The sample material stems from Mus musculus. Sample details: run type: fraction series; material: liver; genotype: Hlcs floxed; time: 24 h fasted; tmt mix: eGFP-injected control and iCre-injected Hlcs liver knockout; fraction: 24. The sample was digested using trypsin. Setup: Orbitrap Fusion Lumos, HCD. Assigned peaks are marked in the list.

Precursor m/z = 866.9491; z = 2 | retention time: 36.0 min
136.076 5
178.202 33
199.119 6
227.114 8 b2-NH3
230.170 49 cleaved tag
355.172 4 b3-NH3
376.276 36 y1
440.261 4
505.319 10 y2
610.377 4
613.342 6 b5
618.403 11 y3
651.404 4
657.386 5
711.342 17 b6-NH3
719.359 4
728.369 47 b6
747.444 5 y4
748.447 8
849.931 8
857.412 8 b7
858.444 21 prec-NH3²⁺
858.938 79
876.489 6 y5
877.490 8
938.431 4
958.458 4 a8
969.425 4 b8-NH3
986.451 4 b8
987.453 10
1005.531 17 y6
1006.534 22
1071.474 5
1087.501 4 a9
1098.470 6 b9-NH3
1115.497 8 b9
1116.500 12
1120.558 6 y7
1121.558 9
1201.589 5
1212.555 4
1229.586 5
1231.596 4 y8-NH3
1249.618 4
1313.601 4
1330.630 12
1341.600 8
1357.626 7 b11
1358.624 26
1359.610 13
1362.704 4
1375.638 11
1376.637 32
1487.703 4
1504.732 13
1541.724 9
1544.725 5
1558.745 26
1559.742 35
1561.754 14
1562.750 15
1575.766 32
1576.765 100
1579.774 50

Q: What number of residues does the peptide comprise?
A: 12 residues in total.

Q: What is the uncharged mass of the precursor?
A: 1731.884 Da, from (m/z − 1.00728) × 2.

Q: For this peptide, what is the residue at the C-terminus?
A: K (lysine).

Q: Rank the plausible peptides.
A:
* RSQLQDEEELEK[TMT6plex], probability 0.99

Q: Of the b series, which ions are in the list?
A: b5, b6, b7, b8, b9 and b11.

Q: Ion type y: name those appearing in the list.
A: y1, y2, y3, y4, y5, y6 and y7.

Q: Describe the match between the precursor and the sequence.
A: Calc. m/z 866.9494, error -0.3 ppm.